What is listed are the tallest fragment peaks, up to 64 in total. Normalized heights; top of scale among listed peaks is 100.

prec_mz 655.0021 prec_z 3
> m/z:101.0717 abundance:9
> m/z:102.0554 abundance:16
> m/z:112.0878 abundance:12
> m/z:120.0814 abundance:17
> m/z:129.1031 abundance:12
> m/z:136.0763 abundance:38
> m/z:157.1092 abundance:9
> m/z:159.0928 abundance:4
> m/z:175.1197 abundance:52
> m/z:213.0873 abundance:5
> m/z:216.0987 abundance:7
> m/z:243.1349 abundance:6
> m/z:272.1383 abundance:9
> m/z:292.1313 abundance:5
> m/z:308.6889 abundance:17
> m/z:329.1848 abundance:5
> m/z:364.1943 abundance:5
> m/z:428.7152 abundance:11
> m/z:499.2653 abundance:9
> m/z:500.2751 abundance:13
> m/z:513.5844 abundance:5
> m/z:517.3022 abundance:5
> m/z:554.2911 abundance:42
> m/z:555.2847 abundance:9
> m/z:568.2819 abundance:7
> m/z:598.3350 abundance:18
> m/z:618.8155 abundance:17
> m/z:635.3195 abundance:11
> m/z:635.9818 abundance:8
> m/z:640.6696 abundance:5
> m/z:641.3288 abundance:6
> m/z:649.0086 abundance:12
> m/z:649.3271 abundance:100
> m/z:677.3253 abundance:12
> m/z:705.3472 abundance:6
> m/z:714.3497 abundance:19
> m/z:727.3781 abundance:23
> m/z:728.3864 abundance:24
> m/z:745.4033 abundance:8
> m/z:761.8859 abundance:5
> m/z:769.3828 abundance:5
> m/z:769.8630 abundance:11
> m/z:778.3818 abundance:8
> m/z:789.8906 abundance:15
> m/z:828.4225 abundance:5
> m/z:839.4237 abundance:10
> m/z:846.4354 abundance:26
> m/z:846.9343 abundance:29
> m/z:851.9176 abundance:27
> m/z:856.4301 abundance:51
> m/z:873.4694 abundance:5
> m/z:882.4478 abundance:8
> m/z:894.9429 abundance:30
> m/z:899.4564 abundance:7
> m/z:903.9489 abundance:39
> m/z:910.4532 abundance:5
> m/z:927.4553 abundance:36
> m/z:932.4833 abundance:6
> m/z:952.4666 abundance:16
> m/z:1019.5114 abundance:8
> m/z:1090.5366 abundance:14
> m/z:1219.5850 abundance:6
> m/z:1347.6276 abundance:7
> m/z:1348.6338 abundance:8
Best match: RDLGGVEEAYQEVWRR
Conf.: firm
Mods: none; Elemental formula: C85H131N27O27; Calculated mass: 1961.9708 Da; Precursor error: +7.0 ppm; Explained intensity: 73%; Bonds covered: 12 of 15; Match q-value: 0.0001; Source protein: Phosphoribosylaminoimidazole-succinocarboxamide synthase (purC, A0A1M6IVI9); Residues: 216-231; Order not fixed by the main ion series: Q11-E12, W14-R15
Interpreted peaks: 101.0717 imm(Q), 102.0554 imm(E), 112.0878 imm(R-NH3), 136.0763 imm(Y), 157.1092 y1-H2O, 159.0928 imm(W), 175.1197 y1, 272.1383 b2, 292.1313 int(YQ), 308.6889 y4^2, 364.1943 b7^2, 428.7152 b8^2, 499.2653 b5, 500.2751 y3-NH3, 517.3022 y3, 554.2911 y8^2, 598.3350 b6, 618.8155 y9^2, 649.3271 precursor-NH3^3, 727.3781 b7, 728.3864 y5-NH3, 789.8906 y13^2, 828.4225 a8, 846.4354 y14^2, 846.9343 y14^2 13C, 856.4301 b8, 873.4694 y6, 894.9429 b15^2, 903.9489 y15^2, 927.4553 b9, 1019.5114 y7-NH3, 1090.5366 b10, 1219.5850 y9-NH3, 1347.6276 b12, 1348.6338 y10-NH3

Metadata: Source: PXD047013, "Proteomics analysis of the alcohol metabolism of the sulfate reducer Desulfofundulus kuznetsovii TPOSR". The sample was obtained from Desulfofundulus sp. TPOSR. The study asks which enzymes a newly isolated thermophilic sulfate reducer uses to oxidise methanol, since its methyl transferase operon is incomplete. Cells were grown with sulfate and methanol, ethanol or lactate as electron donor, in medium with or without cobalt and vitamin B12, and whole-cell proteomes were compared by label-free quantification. Recorded for this sample: strain: TPOSR (DSM 110707); genome: GCF_011393055.1; material: cells; treatment: lactate (20 mM) as electron donor; time: mid-exponential phase. Protease for the digest: trypsin. Instrument: Orbitrap Exploris 480 (fragmentation by HCD).